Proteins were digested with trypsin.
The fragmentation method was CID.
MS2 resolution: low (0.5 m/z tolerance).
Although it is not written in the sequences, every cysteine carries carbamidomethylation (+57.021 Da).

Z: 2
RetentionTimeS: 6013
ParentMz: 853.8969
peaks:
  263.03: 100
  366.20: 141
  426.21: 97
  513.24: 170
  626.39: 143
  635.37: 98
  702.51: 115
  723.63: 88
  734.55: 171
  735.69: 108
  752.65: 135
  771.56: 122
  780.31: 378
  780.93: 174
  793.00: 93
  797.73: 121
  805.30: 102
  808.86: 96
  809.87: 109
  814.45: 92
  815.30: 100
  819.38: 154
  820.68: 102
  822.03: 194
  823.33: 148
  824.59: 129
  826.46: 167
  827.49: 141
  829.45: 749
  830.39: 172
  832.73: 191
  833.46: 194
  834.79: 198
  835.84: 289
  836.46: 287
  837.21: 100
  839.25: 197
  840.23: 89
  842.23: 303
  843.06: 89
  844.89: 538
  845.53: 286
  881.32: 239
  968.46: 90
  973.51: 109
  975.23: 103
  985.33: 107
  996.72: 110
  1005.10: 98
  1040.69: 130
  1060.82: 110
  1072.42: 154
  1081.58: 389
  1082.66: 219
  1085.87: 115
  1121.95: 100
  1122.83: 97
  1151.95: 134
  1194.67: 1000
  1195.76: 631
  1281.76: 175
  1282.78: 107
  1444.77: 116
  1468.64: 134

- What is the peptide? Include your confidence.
  IKDYDVM[Oxidation]SLISYDE
Match probability: 0.99

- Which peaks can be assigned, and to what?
  * 1194.67 = b10
* 1195.76 = b10 isotope
* 844.89 = prec-H2O++
* 1081.58 = b9
* 780.31 = b13++
* 881.32 = b7
* 1082.66 = b9 isotope
* 1281.76 = b11
* 734.55 = b6
* 513.24 = y4
* 826.46 = y7
* 1072.42 = y9
* 626.39 = y5
* 1444.77 = b12
* 973.51 = y8
* 1282.78 = b11 isotope
* 263.03 = y2
* 635.37 = b5
* 426.21 = y3
* 968.46 = b8

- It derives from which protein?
  Adenine phosphoribosyltransferase (apt, A6QHH7), residues 159 to 172.

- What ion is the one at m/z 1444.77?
  The signal at m/z 1444.77 corresponds to b12, namely the first 12 residues (IKDYDVMSLISY), charge 1+.

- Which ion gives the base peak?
  At m/z 1194.67: b10, corresponding to the first 10 residues (IKDYDVMSLI), charge 1+.